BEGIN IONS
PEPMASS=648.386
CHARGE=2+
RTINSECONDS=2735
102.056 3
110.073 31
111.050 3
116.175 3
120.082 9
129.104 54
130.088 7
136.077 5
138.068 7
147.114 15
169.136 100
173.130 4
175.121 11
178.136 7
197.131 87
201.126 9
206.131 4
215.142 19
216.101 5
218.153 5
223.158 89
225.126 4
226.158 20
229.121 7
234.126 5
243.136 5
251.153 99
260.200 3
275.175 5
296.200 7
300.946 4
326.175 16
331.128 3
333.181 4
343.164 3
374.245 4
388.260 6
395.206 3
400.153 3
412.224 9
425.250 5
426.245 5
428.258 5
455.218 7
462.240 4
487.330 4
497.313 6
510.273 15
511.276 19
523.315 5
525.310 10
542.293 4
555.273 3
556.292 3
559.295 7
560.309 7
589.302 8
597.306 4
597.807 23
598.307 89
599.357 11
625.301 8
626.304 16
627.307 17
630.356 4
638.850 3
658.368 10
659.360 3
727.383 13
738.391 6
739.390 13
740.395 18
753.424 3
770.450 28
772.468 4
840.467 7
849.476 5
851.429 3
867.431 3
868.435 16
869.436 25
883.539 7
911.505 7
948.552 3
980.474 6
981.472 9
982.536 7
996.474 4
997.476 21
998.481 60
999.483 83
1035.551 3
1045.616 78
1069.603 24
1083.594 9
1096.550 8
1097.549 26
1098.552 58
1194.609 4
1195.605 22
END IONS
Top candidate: HLPVSQFVIGAK (almost certain)
Modifications: none | Calculated monoisotopic mass: 1294.7398 Da | Explained intensity: 29% | Backbone bonds with an ion: 7 of 11
Annotated peaks:
110.07 → immonium H
120.08 → immonium F
129.10 → y1-H2O
130.09 → y1-NH3
147.11 → y1
201.13 → y2-NH3
218.15 → y2
223.16 → a2
251.15 → b2
275.18 → y3
388.26 → y4
412.22 → int(PVSQ)
425.25 → y8²⁺
462.24 → int(VSQF)
487.33 → y5
523.32 → y10²⁺
559.30 → int(PVSQF)
658.37 → int(PVSQFV)
1045.62 → y10
Probably co-isolated: ELTNDSTVTAAIGSHIADK/3 at m/z 648.34, with b2 243.14, y3 333.18, y7 727.38, y8 840.47, y9 911.51, y11 1083.59

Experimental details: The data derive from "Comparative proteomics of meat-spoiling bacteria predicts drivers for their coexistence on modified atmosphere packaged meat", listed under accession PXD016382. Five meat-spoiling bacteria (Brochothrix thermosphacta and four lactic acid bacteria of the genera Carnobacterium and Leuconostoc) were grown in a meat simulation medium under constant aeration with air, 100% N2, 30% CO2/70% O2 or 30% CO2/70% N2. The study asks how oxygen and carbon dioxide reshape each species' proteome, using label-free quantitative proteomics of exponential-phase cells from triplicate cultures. Conditions of this sample: material: bacterial cells; medium: meat simulation medium; time: exponential growth phase. The enzyme used for digestion was trypsin. Spectra from Q Exactive HF-X, fragmentation method HCD.